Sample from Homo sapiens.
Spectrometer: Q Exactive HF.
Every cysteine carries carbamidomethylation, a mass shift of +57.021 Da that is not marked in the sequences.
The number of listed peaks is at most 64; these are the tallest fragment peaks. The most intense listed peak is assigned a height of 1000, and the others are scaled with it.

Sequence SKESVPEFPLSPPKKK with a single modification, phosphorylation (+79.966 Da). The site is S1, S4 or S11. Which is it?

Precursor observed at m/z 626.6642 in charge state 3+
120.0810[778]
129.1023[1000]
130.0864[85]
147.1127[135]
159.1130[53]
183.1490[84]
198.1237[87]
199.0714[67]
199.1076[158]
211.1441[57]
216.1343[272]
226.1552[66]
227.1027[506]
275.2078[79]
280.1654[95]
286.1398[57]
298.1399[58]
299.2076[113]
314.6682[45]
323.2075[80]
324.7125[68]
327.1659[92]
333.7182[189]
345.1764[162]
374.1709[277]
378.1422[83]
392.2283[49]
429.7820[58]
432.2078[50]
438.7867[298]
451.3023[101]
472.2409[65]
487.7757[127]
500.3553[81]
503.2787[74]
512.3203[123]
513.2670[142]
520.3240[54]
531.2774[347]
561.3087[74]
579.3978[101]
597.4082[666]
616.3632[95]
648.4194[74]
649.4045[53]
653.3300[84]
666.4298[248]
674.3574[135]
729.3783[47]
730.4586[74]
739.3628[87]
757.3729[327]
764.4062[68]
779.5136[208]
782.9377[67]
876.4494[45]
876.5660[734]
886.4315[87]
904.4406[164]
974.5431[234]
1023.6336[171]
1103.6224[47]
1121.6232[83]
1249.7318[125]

The site that agrees with b5 at 531.2774, b7 at 757.3729 and y8 at 974.5431 is S11 and not S4. The evidence from b2 at 216.1343, b5 at 531.2774 and b7 at 757.3729 fits S11 and not S1. The modification is assigned to S11: SKESVPEFPLS[+79.9663]PPKKK.

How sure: 99%
Peak assignments: 120.08 Imm-F; 129.10 y1-H2O; 130.09 y1-NH3; 147.11 y1; 183.15 internal-PL-CO; 198.12 b2-H2O; 199.11 b2-NH3; 211.14 internal-PL; 216.13 b2; 226.16 internal-PK; 227.10 internal-PE; 275.21 y2; 299.21 y5++; 314.67 b6++; 323.21 internal-PPK; 327.17 b3-H2O; 333.72 y6-H3PO4++; 345.18 b3; 374.17 internal-PEF; 378.14 internal-PLS[+79.9663]; 432.21 b4; 438.79 y8-H3PO4++; 451.30 internal-PPKK; 487.78 y8++; 500.36 y4; 503.28 a5; 512.32 y9-H3PO4++; 513.27 b5-H2O; 531.28 b5; 561.31 y9++; 597.41 y5; 666.43 y6-H3PO4; 674.36 y11++; 729.38 a7; 739.36 b7-H2O; 757.37 b7; 764.41 y6; 779.51 y7-H3PO4; 782.94 y14-H3PO4++; 876.45 a8; 876.57 y8-H3PO4; 886.43 b8-H2O; 904.44 b8; 974.54 y8; 1023.63 y9-H3PO4; 1249.73 y11-H3PO4